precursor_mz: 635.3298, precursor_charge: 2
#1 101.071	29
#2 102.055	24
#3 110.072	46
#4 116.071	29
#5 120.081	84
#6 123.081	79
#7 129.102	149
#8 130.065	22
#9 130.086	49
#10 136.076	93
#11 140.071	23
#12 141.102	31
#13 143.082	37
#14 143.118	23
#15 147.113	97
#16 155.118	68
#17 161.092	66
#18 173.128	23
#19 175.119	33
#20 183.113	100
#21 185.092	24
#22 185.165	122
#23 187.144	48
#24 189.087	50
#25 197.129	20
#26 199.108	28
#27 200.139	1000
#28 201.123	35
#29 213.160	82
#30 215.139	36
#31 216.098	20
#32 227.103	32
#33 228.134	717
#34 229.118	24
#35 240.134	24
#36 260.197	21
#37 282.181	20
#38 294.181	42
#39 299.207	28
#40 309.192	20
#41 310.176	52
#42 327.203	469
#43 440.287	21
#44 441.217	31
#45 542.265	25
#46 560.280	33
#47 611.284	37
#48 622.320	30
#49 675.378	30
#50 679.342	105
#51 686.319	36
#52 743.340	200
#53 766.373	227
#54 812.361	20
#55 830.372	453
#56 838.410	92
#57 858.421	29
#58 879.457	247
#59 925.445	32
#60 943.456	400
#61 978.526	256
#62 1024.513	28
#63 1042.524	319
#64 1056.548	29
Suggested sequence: NIVLSGGSTM(+15.99)FK (0.99)
Calculated monoisotopic mass: 1268.6435 Da; Matched intensity: 84%; Order taken from the database: N1-I2, G7-S8
Peak annotations: {"a2": 200.139, "b2": 228.134, "b3": 327.203, "y8": 830.372, "y9": 943.456, "y10": 1042.524, "y10-CH4SO": 978.526, "y9-CH4SO": 879.457, "y8-CH4SO": 766.373, "y7": 743.340, "y1-H2O": 129.102, "IV-CO internal": 185.165, "y7-CH4SO": 679.342, "LS-H2O internal": 183.113, "y1": 147.113, "immonium F": 120.081, "IV internal": 213.160, "ST-CO internal": 161.092, "b3-NH3": 310.176, "ST internal": 189.087, "y1-NH3": 130.086, "y2": 294.181, "y5-H2O": 611.284, "y6": 686.319, "LS internal": 201.123, "y9-H2O": 925.445, "y3": 441.217, "y6-CH4SO": 622.320, "a3": 299.207, "y10-H2O": 1024.513, "y4": 542.265, "LS-CO internal": 173.128, "b4": 440.287, "y8-H2O": 812.361, "b3-H2O": 309.192}

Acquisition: The specimen is from Nicotiana benthamiana. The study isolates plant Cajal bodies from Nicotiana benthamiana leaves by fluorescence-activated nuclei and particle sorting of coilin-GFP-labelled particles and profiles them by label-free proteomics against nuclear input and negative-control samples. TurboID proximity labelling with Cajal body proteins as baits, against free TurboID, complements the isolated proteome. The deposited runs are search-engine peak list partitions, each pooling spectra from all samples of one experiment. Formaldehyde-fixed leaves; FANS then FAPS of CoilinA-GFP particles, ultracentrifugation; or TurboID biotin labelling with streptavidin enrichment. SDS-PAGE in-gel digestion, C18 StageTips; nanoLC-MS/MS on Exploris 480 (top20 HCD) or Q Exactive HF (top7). The enzyme used for digestion was trypsin. Fragment m/z values are singly charged equivalents where a charge could be assigned, and as recorded otherwise.